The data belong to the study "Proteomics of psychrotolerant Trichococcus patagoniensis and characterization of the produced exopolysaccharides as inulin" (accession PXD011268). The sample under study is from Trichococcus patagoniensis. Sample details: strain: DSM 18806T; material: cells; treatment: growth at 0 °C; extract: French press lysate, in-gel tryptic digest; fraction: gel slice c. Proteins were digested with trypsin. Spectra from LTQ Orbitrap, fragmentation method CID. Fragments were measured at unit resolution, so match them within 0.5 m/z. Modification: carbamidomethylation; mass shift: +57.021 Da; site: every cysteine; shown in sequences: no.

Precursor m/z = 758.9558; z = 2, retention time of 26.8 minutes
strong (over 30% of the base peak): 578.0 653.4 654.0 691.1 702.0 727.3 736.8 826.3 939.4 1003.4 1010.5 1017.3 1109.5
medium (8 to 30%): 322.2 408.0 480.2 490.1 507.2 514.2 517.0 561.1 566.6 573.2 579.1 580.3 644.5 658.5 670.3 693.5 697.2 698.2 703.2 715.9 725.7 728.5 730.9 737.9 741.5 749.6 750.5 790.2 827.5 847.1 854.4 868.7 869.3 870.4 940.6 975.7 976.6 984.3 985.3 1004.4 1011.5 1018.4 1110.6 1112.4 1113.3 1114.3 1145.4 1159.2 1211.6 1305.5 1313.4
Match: PNPVVAIVGRPNVGK
Confidence: almost certain, 99%
Error: +5.6 ppm | Bond coverage: 8 of 14 | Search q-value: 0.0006 | Source protein: GTPase Der (der, A0A2T5ILJ8) | Precursor neutral mass: 1515.897 Da | Residues whose order the peaks leave open: P1-N2, P3-V4, P11-K15
Annotation: [(653.4, "y13++"), (1010.5, "y10+"), (727.3, "y7+"), (826.3, "y8+"), (1003.4, "b10+"), (578.0, "b6+"), (1109.5, "y11+"), (939.4, "y9+"), (514.2, "y5+"), (749.6, "parent-H2O++"), (1011.5, "y10+ M+1"), (790.2, "b8+"), (1305.5, "y13+"), (490.1, "b5-NH3+"), (408.0, "b4+"), (507.2, "b5+"), (1110.6, "y11+ M+1"), (728.5, "y7+ M+1"), (579.1, "b6+ M+1"), (670.3, "y6+"), (1004.4, "b10+ M+1"), (827.5, "y8+ M+1"), (561.1, "b6-NH3+"), (940.6, "y9+ M+1")]